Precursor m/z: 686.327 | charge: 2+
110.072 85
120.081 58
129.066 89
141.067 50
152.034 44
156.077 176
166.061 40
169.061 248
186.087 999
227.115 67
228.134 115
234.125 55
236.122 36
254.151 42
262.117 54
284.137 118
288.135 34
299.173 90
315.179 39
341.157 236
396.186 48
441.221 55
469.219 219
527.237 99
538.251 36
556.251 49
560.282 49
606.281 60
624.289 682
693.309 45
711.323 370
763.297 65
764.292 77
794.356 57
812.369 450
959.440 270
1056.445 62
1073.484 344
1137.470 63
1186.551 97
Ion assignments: y1 +H at 156.08; y2 +A at 227.12; y3 +G at 284.14; y4 +G at 341.16; y5 +W at 527.24; y6 +P at 624.29; y7 +S at 711.32; y8 +T at 812.37; y9 +F at 959.44; y10 +N at 1073.48; b2 +GQ at 186.09; b3 +I at 299.17; b5 +NF at 560.28; y7-H2O at 693.31; y8-H2O at 794.36; y10-NH3 at 1056.45; b2-NH3 at 169.06; b4-NH3 at 396.19; internal-GA at 129.07; internal-IN at 228.13; internal-NF-CO at 234.13; internal-NF at 262.12; internal-PWGGA at 469.22; immonium H at 110.07; immonium F at 120.08
Top hit: GQINFTSPWGGAH
Match probability: 99%
PTMs: none
Chemical formula: C62H86N18O18
Calculated monoisotopic mass: 1370.6367 Da
Protein: FAD dependent oxidoreductase domain-containing protein (SMACR_02862, A0A8S8ZS38)
Taxon: Sordaria macrospora
Measured neutral mass: 1370.639 Da
Order taken from the database: G1-Q2

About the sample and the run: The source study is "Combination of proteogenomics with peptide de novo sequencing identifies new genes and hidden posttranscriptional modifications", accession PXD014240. The sample material stems from Sordaria macrospora. Recorded for this sample: strain: R19027 (wild type); genotype: wild type; genome: PRJNA391581; material: mycelium; time: 7 days; medium: BMM liquid medium; method: trypsin digestion, pH 8. Proteolytic enzyme: trypsin.